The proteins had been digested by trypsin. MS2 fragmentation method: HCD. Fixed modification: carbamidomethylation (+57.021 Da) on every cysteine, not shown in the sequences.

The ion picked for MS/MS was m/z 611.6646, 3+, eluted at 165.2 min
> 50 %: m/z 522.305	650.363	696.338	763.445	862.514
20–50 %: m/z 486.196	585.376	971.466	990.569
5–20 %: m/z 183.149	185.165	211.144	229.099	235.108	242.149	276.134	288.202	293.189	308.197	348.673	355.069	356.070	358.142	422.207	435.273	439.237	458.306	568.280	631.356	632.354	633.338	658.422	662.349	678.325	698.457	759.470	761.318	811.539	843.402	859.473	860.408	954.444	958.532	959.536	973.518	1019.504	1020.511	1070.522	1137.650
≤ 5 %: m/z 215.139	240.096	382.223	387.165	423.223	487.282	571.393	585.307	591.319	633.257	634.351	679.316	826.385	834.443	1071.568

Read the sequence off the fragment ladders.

Taking the precursor at m/z 611.6646 with its charge of 3+, we get a neutral mass of 1831.972 Da.

With water plus a proton (19.018) as the starting point, the y ladder from the C-terminus reads:
y2 288.202: +269.184 = a mass that would fit L/I + R
y3 435.273: +147.071 = F
y4 522.305: +87.032 = S
y5 650.363: +128.058 = Q
y6 763.445: +113.082 = L/I
y7 862.514: +99.069 = V
y8 990.569: +128.055 = Q
y9 1137.650: +147.081 = F
Between the last y ion and the whole peptide (MH+): 695.33 = residues left unassigned

Stepping through the b ions from the N-terminus, beginning from a proton (1.007):
b2 211.144: +210.137 = a mass that would fit L/I + P
b3 308.197: +97.053 = P
b4 439.237: +131.040 = M
b5 568.280: +129.043 = E
b6 696.338: +128.058 = Q
b7 843.402: +147.064 = F
b8 971.466: +128.064 = Q
b9 1070.522: +99.056 = V

These singly charged ions give only part of the sequence: <210.137>PMEQFQVLQSF<269.184>. Mass does not tell L from I, so L stands for either.

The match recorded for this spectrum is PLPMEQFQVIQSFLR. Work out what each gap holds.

PL weighs 210.137, for the gap of 210.137.
LR weighs 269.185, for the gap of 269.184.
Whole peptide: calculated 1831.965 Da, measured 1831.972.

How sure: firm, 99%
Peak annotations:
183.149,a2+
211.144,b2+
229.099,int PM
235.108,int SF
242.149,int IQ
276.134,int QF
288.202,y2+
308.197,b3+
358.142,int PME
382.223,y6++
435.273,y3+
439.237,b4+
487.282,y8-NH3++
522.305,y4+
568.280,b5+
632.354,y5-H2O+
633.338,y5-NH3+
650.363,y5+
678.325,b6-H2O+
679.316,b6-NH3+
696.338,b6+
763.445,y6+
826.385,b7-NH3+
843.402,b7+
862.514,y7+
954.444,b8-NH3+
971.466,b8+
990.569,y8+
1070.522,b9+
1137.650,y9+